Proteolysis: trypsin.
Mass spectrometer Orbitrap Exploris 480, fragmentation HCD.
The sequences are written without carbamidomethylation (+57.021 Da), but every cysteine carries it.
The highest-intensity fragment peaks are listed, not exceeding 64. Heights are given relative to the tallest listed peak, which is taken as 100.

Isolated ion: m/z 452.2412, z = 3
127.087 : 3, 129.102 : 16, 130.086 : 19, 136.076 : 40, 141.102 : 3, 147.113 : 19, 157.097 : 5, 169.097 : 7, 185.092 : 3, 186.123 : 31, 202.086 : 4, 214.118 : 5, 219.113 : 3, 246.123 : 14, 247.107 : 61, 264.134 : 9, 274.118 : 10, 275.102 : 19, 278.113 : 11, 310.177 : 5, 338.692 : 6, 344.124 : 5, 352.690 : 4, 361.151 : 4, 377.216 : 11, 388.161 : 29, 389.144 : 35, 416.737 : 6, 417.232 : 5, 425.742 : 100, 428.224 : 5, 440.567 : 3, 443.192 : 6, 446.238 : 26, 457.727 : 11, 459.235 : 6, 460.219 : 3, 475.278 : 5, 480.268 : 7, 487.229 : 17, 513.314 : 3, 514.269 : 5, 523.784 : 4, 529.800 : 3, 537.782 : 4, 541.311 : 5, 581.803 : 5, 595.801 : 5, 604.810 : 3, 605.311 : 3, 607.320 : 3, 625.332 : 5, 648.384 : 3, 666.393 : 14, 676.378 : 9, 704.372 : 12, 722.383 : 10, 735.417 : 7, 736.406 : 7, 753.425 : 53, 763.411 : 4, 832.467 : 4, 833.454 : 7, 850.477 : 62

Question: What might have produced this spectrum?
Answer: {"QYNVPSSRLYK": "99%"}

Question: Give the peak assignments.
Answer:
mz,ion
425.742,y7^2
850.477,y7
753.425,y6
136.076,Y immonium
389.144,b3-NH3
186.123,NV-CO internal
388.161,b3-H2O
446.238,prec-H2O^3
275.102,b2-NH3
147.113,y1
130.086,y1-NH3
487.229,b4-H2O
129.102,y1-H2O
666.393,y5
704.372,PSSRLY internal
278.113,YN internal
377.216,y6^2
457.727,b8-H2O^2
274.118,b2-H2O
264.134,a2
736.406,y6-NH3
735.417,y6-H2O
833.454,y7-NH3
416.737,y7-H2O^2
214.118,NV internal
417.232,y7-NH3^2
514.269,b9-H2O^2
428.224,PSSR internal
595.801,b10-H2O^2
541.311,PSSRL internal
157.097,PS-CO internal
475.278,y8^2
310.177,y2
523.784,y9-NH3^2
832.467,y7-H2O
185.092,PS internal
605.311,y10-NH3^2
648.384,y5-H2O
604.810,b10^2

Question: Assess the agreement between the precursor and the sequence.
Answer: Error in ppm: -1.7 (calculated m/z 452.2420).

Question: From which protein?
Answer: Protein polybromo-1-like isoform X1 (LOC113494716, A0A7E5VKU4), residues 435 to 445; number of other genes with the same peptide: 1.

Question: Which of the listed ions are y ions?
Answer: y1, y2, y5, y6, y7 and y8.

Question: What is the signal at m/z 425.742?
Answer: The peak at m/z 425.742 is assigned to y7^2, which represents the last 7 residues (PSSRLYK), charge 2+.